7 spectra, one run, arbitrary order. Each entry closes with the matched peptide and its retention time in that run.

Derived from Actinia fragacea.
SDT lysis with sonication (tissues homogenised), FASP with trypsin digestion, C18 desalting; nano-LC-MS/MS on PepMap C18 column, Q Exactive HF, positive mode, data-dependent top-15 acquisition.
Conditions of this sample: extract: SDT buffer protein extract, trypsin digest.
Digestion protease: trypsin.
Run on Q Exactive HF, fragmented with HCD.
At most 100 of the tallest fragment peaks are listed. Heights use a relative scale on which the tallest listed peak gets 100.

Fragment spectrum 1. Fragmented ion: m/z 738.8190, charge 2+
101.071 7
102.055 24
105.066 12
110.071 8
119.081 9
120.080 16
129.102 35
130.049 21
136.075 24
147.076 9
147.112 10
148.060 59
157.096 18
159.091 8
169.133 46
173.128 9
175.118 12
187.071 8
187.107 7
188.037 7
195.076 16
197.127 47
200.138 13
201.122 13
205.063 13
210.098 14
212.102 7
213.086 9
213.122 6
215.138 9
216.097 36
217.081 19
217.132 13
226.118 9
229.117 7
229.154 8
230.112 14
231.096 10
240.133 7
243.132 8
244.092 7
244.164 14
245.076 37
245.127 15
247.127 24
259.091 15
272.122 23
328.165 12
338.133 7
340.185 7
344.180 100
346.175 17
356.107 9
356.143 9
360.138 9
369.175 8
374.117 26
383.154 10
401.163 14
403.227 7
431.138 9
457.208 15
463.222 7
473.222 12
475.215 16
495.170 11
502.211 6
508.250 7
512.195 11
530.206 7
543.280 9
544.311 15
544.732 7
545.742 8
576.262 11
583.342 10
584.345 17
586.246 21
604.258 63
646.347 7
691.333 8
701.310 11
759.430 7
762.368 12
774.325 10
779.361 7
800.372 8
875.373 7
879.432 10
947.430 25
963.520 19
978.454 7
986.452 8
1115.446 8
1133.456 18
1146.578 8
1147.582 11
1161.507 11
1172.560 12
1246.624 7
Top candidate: GVDEEPFTEEPVE
Estimated confidence: very high
Lower-ranked matches: none found
Assignments:
| m/z | ion |
|---|---|
| 344.180 | y3 |
| 604.258 | internal-PFTEE |
| 148.060 | y1 |
| 129.102 | a2 |
| 374.117 | internal-DEE |
| 947.430 | y8 |
| 247.127 | y2 |
| 102.055 | Imm-E |
| 272.122 | b3 |
| 130.049 | y1-18 |
| 157.096 | b2 |
| 1133.456 | b10 |
| 346.175 | internal-PFT |
| 475.215 | internal-EPFT |
| 120.080 | Imm-F |
| 401.163 | b4 |
| 473.222 | y4 |
| 328.165 | internal-PFT-18 |
| 701.310 | internal-PFTEEP |
| 512.195 | b5-18 |
| 383.154 | b4-18 |
| 774.325 | b7 |
| 356.107 | internal-DEE-18 |
| 360.138 | internal-TEE |
| 356.143 | internal-EEP |
| 1115.446 | b10-18 |
| 229.117 | y2-18 |
| 338.133 | internal-EEP-18 |
| 530.206 | b5 |
| 875.373 | b8 |
| 502.211 | a5 |
Eluted at 52.1 min

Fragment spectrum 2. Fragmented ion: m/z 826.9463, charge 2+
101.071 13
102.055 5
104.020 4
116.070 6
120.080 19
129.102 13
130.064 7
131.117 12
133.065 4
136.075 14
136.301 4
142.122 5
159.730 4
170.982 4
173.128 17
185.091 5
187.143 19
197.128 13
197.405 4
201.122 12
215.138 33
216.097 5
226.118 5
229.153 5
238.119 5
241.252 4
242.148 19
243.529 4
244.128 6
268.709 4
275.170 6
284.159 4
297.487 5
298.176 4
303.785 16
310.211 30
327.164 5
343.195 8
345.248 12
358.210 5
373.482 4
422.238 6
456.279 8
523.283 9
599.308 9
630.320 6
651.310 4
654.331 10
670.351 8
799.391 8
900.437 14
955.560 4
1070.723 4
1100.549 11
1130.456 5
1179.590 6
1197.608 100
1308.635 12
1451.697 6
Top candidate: LTLQPSLTEFTFAGK
Estimated confidence: very high
Lower-ranked matches: none found
Assignments:
| m/z | ion |
|---|---|
| 1197.608 | y11 |
| 215.138 | b2 |
| 310.211 | b3-18 |
| 187.143 | a2 |
| 242.148 | internal-LQ |
| 120.080 | Imm-F |
| 173.128 | internal-SL-28 |
| 900.437 | y8 |
| 101.071 | Imm-Q |
| 129.102 | y1-18 |
| 197.128 | b2-18 |
| 201.122 | internal-SL |
| 1308.635 | y12-17 |
| 1100.549 | y10 |
| 654.331 | y12-18^2+ |
| 523.283 | y5 |
| 599.308 | y11^2+ |
| 456.279 | b4 |
| 670.351 | y6 |
| 799.391 | y7 |
| 343.195 | internal-TLQ |
| 1179.590 | y11-18 |
| 422.238 | y4 |
| 275.170 | y3 |
| 226.118 | internal-QP |
| 185.091 | internal-PS |
| 102.055 | Imm-E |
| 298.176 | internal-PSL |
Eluted at 68.3 min

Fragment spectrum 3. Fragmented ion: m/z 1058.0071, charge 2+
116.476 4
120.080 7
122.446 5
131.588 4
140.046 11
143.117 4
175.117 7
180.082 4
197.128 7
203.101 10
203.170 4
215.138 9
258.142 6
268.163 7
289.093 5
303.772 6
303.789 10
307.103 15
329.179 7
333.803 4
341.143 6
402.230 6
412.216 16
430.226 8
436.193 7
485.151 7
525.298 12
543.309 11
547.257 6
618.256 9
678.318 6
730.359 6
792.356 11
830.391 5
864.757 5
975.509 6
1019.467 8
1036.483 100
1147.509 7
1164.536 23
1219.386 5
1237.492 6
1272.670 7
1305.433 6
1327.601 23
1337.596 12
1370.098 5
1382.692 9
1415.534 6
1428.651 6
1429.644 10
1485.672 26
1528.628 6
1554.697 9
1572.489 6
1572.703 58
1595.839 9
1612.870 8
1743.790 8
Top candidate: LTASGISGTYQPFNLETC(cam)R
Estimated confidence: very high
Lower-ranked matches: none found
Assignments:
| m/z | ion |
|---|---|
| 1036.483 | y8 |
| 1572.703 | y13 |
| 1485.672 | y12 |
| 1327.601 | y10 |
| 1164.536 | y9 |
| 412.216 | b5-18 |
| 525.298 | b6-18 |
| 792.356 | y6 |
| 543.309 | b6 |
| 1429.644 | y11 M+1 |
| 215.138 | b2 |
| 1554.697 | y13-18 |
| 430.226 | b5 |
| 1147.509 | y9-17 |
| 268.163 | b3-18 |
| 436.193 | y3 |
| 175.117 | y1 |
| 197.128 | b2-18 |
| 120.080 | Imm-F |
| 329.179 | internal-ASGI |
| 1428.651 | y11 |
| 258.142 | internal-SGI |
| 678.318 | y5 |
| 402.230 | a5 |
Eluted at 56.9 min

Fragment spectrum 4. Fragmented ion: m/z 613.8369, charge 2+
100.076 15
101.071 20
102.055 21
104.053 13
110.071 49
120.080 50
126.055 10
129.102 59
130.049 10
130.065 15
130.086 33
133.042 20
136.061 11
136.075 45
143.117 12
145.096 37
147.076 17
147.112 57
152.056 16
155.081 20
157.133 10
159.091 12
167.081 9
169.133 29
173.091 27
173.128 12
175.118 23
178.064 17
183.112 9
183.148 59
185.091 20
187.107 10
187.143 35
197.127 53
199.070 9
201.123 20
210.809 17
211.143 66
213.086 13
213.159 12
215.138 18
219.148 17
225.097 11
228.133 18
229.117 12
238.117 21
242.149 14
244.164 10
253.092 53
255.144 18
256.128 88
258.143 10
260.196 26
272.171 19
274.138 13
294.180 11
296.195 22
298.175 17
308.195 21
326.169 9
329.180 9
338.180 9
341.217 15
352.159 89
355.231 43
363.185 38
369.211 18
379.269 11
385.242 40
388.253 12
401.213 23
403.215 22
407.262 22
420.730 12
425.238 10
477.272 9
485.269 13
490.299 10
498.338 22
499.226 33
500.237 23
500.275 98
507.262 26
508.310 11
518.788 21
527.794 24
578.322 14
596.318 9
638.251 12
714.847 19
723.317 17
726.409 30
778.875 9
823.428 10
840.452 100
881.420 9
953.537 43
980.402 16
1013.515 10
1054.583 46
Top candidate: ATTLNLLHSEK
Estimated confidence: very high
Lower-ranked matches: none found
Assignments:
| m/z | ion |
|---|---|
| 840.452 | y7 |
| 256.128 | b3-18 |
| 129.102 | y1-18 |
| 147.112 | y1 |
| 110.071 | Imm-H |
| 1054.583 | y9 |
| 953.537 | y8 |
| 363.185 | y3 |
| 145.096 | a2 |
| 130.086 | y1-17 |
| 726.409 | y6 |
| 173.091 | b2 |
| 527.794 | y9^2+ |
| 102.055 | Imm-E |
| 518.788 | y9-18^2+ |
| 155.081 | b2-18 |
| 369.211 | b4-18 |
| 341.217 | internal-LNL |
| 578.322 | y10^2+ |
| 274.138 | b3 |
| 420.730 | y7^2+ |
| 823.428 | y7-17 |
| 258.143 | y2-18 |
| 477.272 | y8^2+ |
| 338.180 | internal-LHS |
| 329.180 | internal-TLN |
Eluted at 25.3 min

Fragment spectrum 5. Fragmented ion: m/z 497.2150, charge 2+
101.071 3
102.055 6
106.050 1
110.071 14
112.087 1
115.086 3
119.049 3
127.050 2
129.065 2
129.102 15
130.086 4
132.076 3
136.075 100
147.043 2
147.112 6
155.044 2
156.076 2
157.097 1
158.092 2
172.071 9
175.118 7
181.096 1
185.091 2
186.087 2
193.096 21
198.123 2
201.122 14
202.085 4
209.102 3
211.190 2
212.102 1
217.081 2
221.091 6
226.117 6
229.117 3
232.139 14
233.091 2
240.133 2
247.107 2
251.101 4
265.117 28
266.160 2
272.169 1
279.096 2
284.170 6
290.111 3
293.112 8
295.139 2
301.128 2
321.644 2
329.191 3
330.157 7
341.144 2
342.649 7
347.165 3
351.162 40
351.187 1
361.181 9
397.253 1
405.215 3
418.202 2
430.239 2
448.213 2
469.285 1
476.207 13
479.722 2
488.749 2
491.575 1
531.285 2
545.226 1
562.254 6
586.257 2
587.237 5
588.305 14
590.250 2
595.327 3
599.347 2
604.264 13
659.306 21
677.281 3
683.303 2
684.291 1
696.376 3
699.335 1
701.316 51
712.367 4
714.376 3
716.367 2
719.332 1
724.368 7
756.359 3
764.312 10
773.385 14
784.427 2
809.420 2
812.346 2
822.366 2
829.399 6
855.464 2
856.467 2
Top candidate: YEPQDEGR
Estimated confidence: very high
Lower-ranked matches: none found
Assignments:
| m/z | ion |
|---|---|
| 136.075 | Imm-Y |
| 701.316 | y6 |
| 351.162 | y6^2+ |
| 265.117 | a2 |
| 232.139 | y2 |
| 604.264 | y5 |
| 476.207 | y4 |
| 361.181 | y3 |
| 293.112 | b2 |
| 342.649 | y6-17^2+ |
| 175.118 | y1 |
| 226.117 | internal-PQ |
| 102.055 | Imm-E |
| 587.237 | y5-17 |
| 101.071 | Imm-Q |
| 341.144 | internal-PQD |
| 198.123 | internal-PQ-28 |
| 158.092 | y1-17 |
| 586.257 | y5-18 |
| 812.346 | y7-18 |
| 683.303 | y6-18 |
| 112.087 | Imm-R-17 |
| 684.291 | y6-17 |
Eluted at 9.6 min

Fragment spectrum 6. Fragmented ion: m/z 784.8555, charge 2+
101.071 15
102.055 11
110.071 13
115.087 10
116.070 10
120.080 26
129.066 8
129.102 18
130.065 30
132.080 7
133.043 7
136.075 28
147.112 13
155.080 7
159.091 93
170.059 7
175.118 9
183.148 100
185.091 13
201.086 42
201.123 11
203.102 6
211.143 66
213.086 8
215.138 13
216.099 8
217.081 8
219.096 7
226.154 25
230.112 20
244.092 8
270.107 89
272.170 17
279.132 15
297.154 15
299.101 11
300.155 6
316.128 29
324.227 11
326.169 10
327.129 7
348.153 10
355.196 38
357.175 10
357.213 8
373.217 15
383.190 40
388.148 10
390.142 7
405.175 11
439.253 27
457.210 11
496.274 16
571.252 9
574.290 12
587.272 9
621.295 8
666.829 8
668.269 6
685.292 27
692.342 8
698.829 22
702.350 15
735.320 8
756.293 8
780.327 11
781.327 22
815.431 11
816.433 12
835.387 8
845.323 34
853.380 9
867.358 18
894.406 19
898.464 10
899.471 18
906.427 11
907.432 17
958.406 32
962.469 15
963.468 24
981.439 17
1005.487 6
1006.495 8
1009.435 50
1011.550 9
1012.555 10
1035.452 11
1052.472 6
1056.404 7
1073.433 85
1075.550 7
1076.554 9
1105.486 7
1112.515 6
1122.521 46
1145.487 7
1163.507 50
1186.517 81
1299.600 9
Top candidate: GDPIIDLC(cam)NNM(ox)YK
Estimated confidence: very high
Lower-ranked matches: none found
Assignments:
| m/z | ion |
|---|---|
| 270.107 | b3 |
| 1073.433 | y8 |
| 1186.517 | y9 |
| 1009.435 | y8-64 |
| 1122.521 | y9-64 |
| 383.190 | b4 |
| 355.196 | a4 |
| 845.323 | y6 |
| 958.406 | y7 |
| 136.075 | Imm-Y |
| 685.292 | y5 |
| 439.253 | internal-DPII |
| 698.829 | y11^2+ |
| 781.327 | y6-64 |
| 894.406 | y7-64 |
| 129.102 | y1-18 |
| 496.274 | b5 |
| 147.112 | y1 |
| 457.210 | y3 |
| 324.227 | internal-PII |
| 326.169 | internal-DPI |
| 571.252 | y4 |
| 1299.600 | y10 |
| 621.295 | y5-64 |
| 666.829 | y11-64^2+ |
| 1056.404 | y8-17 |
| 133.043 | Imm-C(cam) |
| 668.269 | y5-17 |
Eluted at 46.5 min

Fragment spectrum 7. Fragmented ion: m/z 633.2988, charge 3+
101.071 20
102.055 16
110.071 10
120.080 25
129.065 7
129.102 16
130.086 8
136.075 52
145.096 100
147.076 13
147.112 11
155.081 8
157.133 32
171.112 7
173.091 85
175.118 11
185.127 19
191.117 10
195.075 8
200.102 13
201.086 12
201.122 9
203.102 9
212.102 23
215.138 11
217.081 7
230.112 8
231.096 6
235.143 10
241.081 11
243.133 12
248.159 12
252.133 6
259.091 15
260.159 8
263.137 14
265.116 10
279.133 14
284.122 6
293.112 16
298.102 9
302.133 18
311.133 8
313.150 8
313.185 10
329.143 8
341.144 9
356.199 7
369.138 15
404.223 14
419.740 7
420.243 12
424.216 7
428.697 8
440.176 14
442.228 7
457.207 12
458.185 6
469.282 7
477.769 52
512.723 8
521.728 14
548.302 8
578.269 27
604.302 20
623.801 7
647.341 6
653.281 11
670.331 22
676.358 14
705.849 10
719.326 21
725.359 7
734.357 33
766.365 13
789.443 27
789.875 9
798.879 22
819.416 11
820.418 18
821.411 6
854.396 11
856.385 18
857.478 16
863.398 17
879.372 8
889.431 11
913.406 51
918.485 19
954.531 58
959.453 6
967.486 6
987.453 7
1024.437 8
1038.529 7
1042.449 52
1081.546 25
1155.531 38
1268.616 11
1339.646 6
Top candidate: TAEEGAALLEGHDAEAGTR
Estimated confidence: very high
Lower-ranked matches: none found
Assignments:
| m/z | ion |
|---|---|
| 145.096 | a2 |
| 173.091 | b2 |
| 1042.449 | y10 |
| 913.406 | y9 |
| 1155.531 | y11 |
| 734.357 | y15^2+ |
| 157.133 | internal-AL-28 |
| 578.269 | y11^2+ |
| 212.102 | internal-AGT-18 |
| 798.879 | y16^2+ |
| 670.331 | y13^2+ |
| 719.326 | y7 |
| 101.071 | internal-GA-28 |
| 604.302 | y6 |
| 185.127 | internal-AL |
| 302.133 | b3 |
| 856.385 | y8 |
| 863.398 | y17^2+ |
| 102.055 | Imm-E |
| 259.091 | internal-EE |
| 521.728 | y10^2+ |
| 404.223 | y4 |
| 200.102 | internal-GAA |
| 243.133 | internal-LE |
| 201.086 | internal-AE |
| 457.207 | y9^2+ |
| 215.138 | internal-LE-28 |
| 1268.616 | y12 |
| 175.118 | y1 |
| 854.396 | y17-18^2+ |
| 241.081 | internal-EE-18 |
| 313.185 | internal-GAAL |
| 110.071 | Imm-H |
| 705.849 | y14^2+ |
| 789.875 | y16-18^2+ |
| 155.081 | b2-18 |
| 329.143 | internal-EGAA |
| 230.112 | internal-AGT |
| 512.723 | y10-18^2+ |
| 428.697 | y8^2+ |
| 1024.437 | y10-18 |
| 725.359 | y15-18^2+ |
| 129.065 | internal-GA |
| 231.096 | internal-EE-28 |
| 284.122 | b3-18 |
| 1339.646 | y13 |
Eluted at 31.1 min